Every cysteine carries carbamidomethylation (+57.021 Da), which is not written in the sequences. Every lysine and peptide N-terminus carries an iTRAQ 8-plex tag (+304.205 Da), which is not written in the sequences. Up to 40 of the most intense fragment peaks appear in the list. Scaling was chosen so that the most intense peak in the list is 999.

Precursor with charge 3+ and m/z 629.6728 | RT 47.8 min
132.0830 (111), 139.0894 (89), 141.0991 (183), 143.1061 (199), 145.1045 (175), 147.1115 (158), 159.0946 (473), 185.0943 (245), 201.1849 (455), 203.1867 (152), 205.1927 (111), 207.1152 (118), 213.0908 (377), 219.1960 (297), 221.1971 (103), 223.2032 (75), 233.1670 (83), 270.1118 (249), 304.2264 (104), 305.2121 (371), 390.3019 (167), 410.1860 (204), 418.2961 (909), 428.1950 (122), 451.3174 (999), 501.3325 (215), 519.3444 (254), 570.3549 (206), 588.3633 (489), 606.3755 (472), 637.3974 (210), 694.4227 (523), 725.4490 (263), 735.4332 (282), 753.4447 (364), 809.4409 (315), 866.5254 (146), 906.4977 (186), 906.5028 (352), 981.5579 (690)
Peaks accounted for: whole tag (305.2121); a1 (390.3019); b1 (418.2961); y1 (451.3174); b2-H2O (501.3325); b2 (519.3444); b3-H2O (588.3633); b3 (606.3755); y2 (637.3974); y3 (694.4227); a4 (725.4490); b4-H2O (735.4332); b4 (753.4447); y4 (809.4409); b5 (866.5254); y5 (906.4977); b6 (981.5579)
Possible peptides:
#1 ITSFLDPDGWK (confidence 0.99)
Modifications: only the fixed ones; Formula: C74[13C]14H135N19[15N]2O24; Calculated mass: 1886.0399 Da; Intensity explained: 60%; Measured neutral mass: 1885.997 Da; Order not fixed by the main ion series: none

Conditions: The sample analysed here came from Arachis hypogaea. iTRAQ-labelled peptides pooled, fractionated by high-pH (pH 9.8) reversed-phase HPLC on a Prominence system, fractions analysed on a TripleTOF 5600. The sample: run type: fraction series; material: shell; extract: high-pH reversed-phase peptide fraction; itraq channels: mixed treatment conditions. Digestion: trypsin. Instrument for these spectra: TripleTOF 5600.